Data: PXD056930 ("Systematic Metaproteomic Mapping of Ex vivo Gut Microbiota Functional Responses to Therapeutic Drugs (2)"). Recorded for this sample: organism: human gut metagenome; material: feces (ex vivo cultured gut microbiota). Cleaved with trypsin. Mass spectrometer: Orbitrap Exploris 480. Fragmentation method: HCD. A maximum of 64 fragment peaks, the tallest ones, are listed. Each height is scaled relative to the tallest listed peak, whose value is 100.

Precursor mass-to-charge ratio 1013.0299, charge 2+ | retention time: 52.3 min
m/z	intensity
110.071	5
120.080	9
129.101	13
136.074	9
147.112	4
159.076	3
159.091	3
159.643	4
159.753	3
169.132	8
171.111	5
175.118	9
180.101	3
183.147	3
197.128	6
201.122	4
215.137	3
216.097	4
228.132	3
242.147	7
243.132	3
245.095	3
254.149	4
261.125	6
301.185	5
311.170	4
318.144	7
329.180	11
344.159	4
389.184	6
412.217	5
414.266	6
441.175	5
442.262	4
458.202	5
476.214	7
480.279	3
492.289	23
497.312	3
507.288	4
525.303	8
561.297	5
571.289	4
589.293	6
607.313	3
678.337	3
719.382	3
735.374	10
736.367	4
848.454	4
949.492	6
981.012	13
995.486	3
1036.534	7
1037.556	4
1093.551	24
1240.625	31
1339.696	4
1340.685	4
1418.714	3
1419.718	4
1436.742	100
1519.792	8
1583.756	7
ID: LSAGLM(ox)PVFGSTLGADGLFR - near certain, 99%
Modifications: oxidation on M6; Molecular formula: C91H145N23O27S; Theoretical neutral mass: 2024.0401 Da; Precursor error: +2.5 ppm; Explained intensity: 72%; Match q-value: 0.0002; Observed mass: 2024.045 Da
Ions assigned:
  120.080 immonium F
  159.076 internal-SA
  169.132 internal-PV-CO
  171.111 internal-GL
  175.118 y1
  197.128 internal-PV
  201.122 b2
  215.137 internal-TL
  216.097 internal-SAG
  242.147 internal-AGL
  245.095 internal-M(ox)P
  254.149 b3-H2O
  261.125 internal-LM(ox)
  301.185 a4
  311.170 b4-H2O
  318.144 internal-GLM(ox)
  329.180 b4
  344.159 internal-M(ox)PV
  389.184 internal-AGLM(ox)
  414.266 a5
  442.262 b5
  492.289 y4
  525.303 b6-CH4SO
  571.289 b6-H2O
  589.293 b6
  607.313 y5
  735.374 y7
  848.454 y8
  949.492 y9
  1036.534 y10
  1093.551 y11
  1240.625 y12
  1339.696 y13
  1418.714 b15
  1419.718 y14-NH3
  1436.742 y14